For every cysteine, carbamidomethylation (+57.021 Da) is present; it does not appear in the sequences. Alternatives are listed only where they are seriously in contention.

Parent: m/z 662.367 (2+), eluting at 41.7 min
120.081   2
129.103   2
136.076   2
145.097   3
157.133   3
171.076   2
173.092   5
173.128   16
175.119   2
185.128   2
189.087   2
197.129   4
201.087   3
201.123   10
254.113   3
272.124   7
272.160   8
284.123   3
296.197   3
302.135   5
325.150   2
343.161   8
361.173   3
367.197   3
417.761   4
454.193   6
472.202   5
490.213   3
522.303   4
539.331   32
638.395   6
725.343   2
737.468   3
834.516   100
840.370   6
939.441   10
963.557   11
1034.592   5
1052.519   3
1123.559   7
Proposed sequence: TSTAEPVVPPGIR (99%)
Modified residues: none
Intensity explained: 72%
From protein: Peptide N-acetyl-beta-D-glucosaminyl asparaginase amidase A N-terminal domain-containing protein (SMACR_08359, A0A8S8ZKQ0)
Taxon: Sordaria macrospora
Neutral mass: 1322.719 Da
Residues whose order the peaks leave open: T1-S2, P9-I12
Matched peaks:
m/z 145.097: int. TA-CO
m/z 171.076: b2-H2O
m/z 173.092: int. TA
m/z 175.119: y1
m/z 189.087: b2
m/z 197.129: int. PV
m/z 201.087: int. AE
m/z 272.124: b3-H2O
m/z 284.123: int. TAE-H2O
m/z 296.197: int. PVV
m/z 302.135: int. TAE
m/z 343.161: b4-H2O
m/z 361.173: b4
m/z 417.761: y8++
m/z 472.202: b5-H2O
m/z 490.213: b5
m/z 522.303: y5-NH3
m/z 539.331: y5
m/z 638.395: y6
m/z 737.468: y7
m/z 834.516: y8
m/z 963.557: y9
m/z 1034.592: y10

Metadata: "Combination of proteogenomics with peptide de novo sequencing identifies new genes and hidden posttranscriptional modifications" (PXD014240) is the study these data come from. The sample originates from Sordaria macrospora. The digestion used trypsin.